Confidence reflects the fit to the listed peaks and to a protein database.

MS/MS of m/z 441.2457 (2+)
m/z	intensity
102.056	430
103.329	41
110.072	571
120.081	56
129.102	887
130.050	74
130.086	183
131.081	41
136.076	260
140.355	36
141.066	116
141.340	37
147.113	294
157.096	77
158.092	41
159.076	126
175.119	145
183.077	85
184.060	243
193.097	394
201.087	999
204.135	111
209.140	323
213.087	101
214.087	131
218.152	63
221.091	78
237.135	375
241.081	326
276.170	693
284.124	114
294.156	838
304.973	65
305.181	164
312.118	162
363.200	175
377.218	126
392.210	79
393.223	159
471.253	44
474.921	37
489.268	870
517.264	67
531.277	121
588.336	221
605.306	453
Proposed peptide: GVHVPSTGK
Posterior probability: 99%
Elemental formula: C38H64N12O12 | Explained intensity: 51% | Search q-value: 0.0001 | Source protein: Threonine--tRNA ligase 1 (thrS, P18255) | Precursor neutral mass: 880.477 Da | Order taken from the database: G1-V2
Fragment ions: [(110.072, "immonium H"), (129.102, "a2"), (130.086, "y1-NH3"), (131.081, "int. TG-CO"), (141.066, "int. TG-H2O"), (147.113, "y1"), (157.096, "b2"), (159.076, "int. TG"), (204.135, "y2"), (209.140, "int. VH-CO"), (237.135, "int. VH"), (294.156, "b3"), (305.181, "y3"), (363.200, "y7++"), (392.210, "y4"), (393.223, "b4"), (471.253, "y5-H2O"), (489.268, "y5"), (588.336, "y6")]

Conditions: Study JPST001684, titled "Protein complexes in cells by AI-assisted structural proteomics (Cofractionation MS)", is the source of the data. Organism of origin: Bacillus subtilis subsp. subtilis str. 168. Experimental condition: strain: 168. Digest: trypsin. Spectra were acquired on Q Exactive.